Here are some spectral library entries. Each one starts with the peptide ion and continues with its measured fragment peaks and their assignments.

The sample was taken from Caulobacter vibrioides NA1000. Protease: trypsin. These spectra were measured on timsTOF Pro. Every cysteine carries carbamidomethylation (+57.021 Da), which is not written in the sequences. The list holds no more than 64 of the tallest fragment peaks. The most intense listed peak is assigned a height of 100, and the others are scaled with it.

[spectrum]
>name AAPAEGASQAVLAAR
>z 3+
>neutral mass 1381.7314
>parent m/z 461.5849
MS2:
[248.110,5.2%] [270.104,6.7%]
[298.138,4.9%] [int. PAE] [301.197,4.5%]
[309.122,6.1%] [317.195,31.7%] [y3+]
[319.152,5.7%] [319.203,4.1%]
[321.147,6.5%] [355.158,8.6%] [int. PAEG]
[369.182,6.1%] [372.191,5.7%]
[383.515,6.2%] [384.272,4.1%]
[385.260,5.5%] [398.195,8.2%]
[399.215,5.1%] [400.181,4.1%]
[407.161,7.3%] [408.170,5.7%]
[426.195,21.9%] [int. PAEGA] [430.276,100.0%] [y4+]
[437.185,5.7%] [439.242,4.1%]
[485.238,7.5%] [488.282,5.1%]
[491.222,4.3%] [495.220,16.4%]
[512.316,4.9%] [y5-NH3+] [513.193,4.0%]
[513.231,22.4%] [int. PAEGAS] [526.221,4.1%]
[529.344,56.9%] [y5+] [529.363,10.5%]
[530.256,13.2%] [554.298,4.4%]
[568.275,4.6%] [b7+] [595.316,4.5%]
[596.303,8.3%] [600.383,49.9%] [y6+]
[601.379,11.5%] [601.395,10.1%]
[601.824,5.0%] [608.306,4.4%]
[620.832,5.8%] [y13++] [636.833,12.1%]
[640.243,4.6%] [641.290,35.4%]
[641.394,4.1%] [679.345,5.4%]
[684.321,4.5%] [694.318,6.9%]
[695.296,9.9%] [711.318,14.9%]
[712.321,25.5%] [714.339,10.6%]
[728.441,4.6%] [y7+] [765.350,7.0%] [b9-H2O+]
[783.366,9.2%] [b9+] [792.395,4.5%]
[811.393,10.9%] [815.473,27.2%] [y8+]
[854.400,5.9%] [b10+] [943.538,11.2%] [y10+]
Conf.: very strong, 99%